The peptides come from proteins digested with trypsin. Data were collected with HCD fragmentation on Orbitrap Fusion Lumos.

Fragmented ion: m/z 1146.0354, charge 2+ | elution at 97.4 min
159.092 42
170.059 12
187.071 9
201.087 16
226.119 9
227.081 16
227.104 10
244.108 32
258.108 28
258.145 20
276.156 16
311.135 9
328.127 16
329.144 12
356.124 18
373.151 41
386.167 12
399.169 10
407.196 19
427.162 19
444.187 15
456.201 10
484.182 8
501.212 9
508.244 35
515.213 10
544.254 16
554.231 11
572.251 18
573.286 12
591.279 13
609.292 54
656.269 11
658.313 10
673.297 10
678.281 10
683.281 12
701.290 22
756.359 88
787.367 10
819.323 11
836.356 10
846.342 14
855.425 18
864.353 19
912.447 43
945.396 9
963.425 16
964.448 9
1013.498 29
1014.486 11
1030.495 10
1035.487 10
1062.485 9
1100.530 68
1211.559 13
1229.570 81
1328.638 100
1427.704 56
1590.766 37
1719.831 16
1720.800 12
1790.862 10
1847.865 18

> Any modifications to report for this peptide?
None.

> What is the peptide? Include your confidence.
WGEAGAEYVVESTGVFTTMEK, probability 99%

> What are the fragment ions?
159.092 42 imm(W)
170.059 12 unassigned
187.071 9 GE internal
201.087 16 EA internal
226.119 9 unassigned
227.081 16 unassigned
227.104 10 unassigned
244.108 32 b2
258.108 28 GEA internal
258.145 20 y2-H2O
276.156 16 y2
311.135 9 unassigned
328.127 16 unassigned
329.144 12 EAGA internal
356.124 18 unassigned
373.151 41 b3
386.167 12 unassigned
399.169 10 unassigned
407.196 19 y3
427.162 19 unassigned
444.187 15 b4
456.201 10 unassigned
484.182 8 unassigned
501.212 9 b5
508.244 35 y4
515.213 10 unassigned
544.254 16 a6
554.231 11 b6-H2O
572.251 18 b6
573.286 12 unassigned
591.279 13 y5-H2O
609.292 54 y5
656.269 11 unassigned
658.313 10 unassigned
673.297 10 a7
678.281 10 unassigned
683.281 12 b7-H2O
701.290 22 b7
756.359 88 y6
787.367 10 y14-NH3²⁺
819.323 11 unassigned
836.356 10 a8
846.342 14 b8-H2O
855.425 18 y7
864.353 19 b8
912.447 43 y8
945.396 9 b9-H2O
963.425 16 b9
964.448 9 unassigned
1013.498 29 y9
1014.486 11 unassigned
1030.495 10 unassigned
1035.487 10 unassigned
1062.485 9 b10
1100.530 68 y10
1211.559 13 y11-H2O
1229.570 81 y11
1328.638 100 y12
1427.704 56 y13
1590.766 37 y14
1719.831 16 y15
1720.800 12 unassigned
1790.862 10 y16
1847.865 18 y17

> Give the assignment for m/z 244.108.
mz=244.108; ion=b2; description=the first 2 residues (WG), charge 1+